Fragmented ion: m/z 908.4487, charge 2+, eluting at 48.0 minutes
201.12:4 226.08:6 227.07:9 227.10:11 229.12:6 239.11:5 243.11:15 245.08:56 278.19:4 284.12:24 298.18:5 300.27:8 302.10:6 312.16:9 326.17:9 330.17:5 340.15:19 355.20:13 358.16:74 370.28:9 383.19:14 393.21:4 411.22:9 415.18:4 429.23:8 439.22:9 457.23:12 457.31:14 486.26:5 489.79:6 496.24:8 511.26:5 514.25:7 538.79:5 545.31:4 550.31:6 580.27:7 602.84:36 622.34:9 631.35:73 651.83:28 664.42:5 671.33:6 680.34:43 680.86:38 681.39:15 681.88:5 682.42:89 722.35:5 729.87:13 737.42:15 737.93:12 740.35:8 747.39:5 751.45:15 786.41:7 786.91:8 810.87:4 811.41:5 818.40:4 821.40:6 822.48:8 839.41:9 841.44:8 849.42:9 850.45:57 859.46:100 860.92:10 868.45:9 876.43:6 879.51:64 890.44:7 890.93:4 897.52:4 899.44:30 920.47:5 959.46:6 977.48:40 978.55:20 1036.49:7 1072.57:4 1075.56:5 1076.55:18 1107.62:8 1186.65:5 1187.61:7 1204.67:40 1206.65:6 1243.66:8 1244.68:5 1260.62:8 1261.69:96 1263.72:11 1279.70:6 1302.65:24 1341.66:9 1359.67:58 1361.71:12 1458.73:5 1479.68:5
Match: EDLVGPEVGAS(+79.97)PQSGR(+6.02)K(+4.03)
Est. probability: 99%
Modified residues: phosphorylation on S11, a heavy SILAC label on R16 and a SILAC label on K17; Elemental formula: C66[13C]6H117[2H]4N22O30P; Precursor mass error: +1.1 ppm; Intensity explained: 73%; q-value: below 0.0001; Protein: Ras-specific guanine nucleotide-releasing factor RalGPS2 (RALGPS2, Q86X27); Location: 298-314; Taxon: Homo sapiens; Residues whose order the peaks leave open: E1-D2, P6-E7, P12-S14, G15-K17
Explained peaks:
| m/z | ion |
|---|---|
| 201.12 | int DL-CO |
| 227.07 | b2-H2O+ |
| 227.10 | int PE |
| 229.12 | int DL |
| 245.08 | b2+ |
| 284.12 | int GPE |
| 326.17 | int PEV |
| 330.17 | a3+ |
| 340.15 | b3-H2O+ |
| 358.16 | b3+ |
| 370.28 | y3+ |
| 383.19 | int VGPE |
| 429.23 | a4+ |
| 439.22 | b4-H2O+ |
| 457.23 | b4+ |
| 486.26 | a5+ |
| 489.79 | y10-H3PO4++ |
| 496.24 | b5-H2O+ |
| 514.25 | b5+ |
| 602.84 | y12-H3PO4++ |
| 631.35 | y13-H3PO4++ |
| 651.83 | y12++ |
| 664.42 | y6-H2O+ |
| 671.33 | y13-H2O++ |
| 680.34 | y13++ |
| 682.42 | y6+ |
| 729.87 | y14++ |
| 737.42 | y15-H3PO4++ |
| 740.35 | b7+ |
| 751.45 | y7-H3PO4+ |
| 786.41 | y15++ |
| 786.91 | y15++ isotope |
| 821.40 | b8-H2O+ |
| 822.48 | y8-H3PO4+ |
| 839.41 | b8+ |
| 849.42 | y7+ |
| 859.46 | p-H3PO4++ |
| 879.51 | y9-H3PO4+ |
| 899.44 | p-H2O++ |
| 920.47 | y8+ |
| 977.48 | y9+ |
| 1036.49 | b11-H3PO4+ |
| 1076.55 | y10+ |
| 1107.62 | y11-H3PO4+ |
| 1204.67 | y12-H3PO4+ |
| 1261.69 | y13-H3PO4+ |
| 1302.65 | y12+ |
| 1341.66 | y13-H2O+ |
| 1359.67 | y13+ |
| 1458.73 | y14+ |

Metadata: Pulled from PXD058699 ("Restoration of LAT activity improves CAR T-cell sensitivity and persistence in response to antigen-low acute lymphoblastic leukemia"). Sample species: Homo sapiens. Sample details: strain: Jurkat (CD22BBz CAR clone) co-incubated with NALM6; material: cells; time: 15 min co-incubation; extract: phosphopeptides (TiO2 and Fe-NTA enrichment); fraction: high pH fraction 5. Proteolytic enzyme: trypsin. Fragmentation by HCD; spectra measured on Q Exactive HF-X.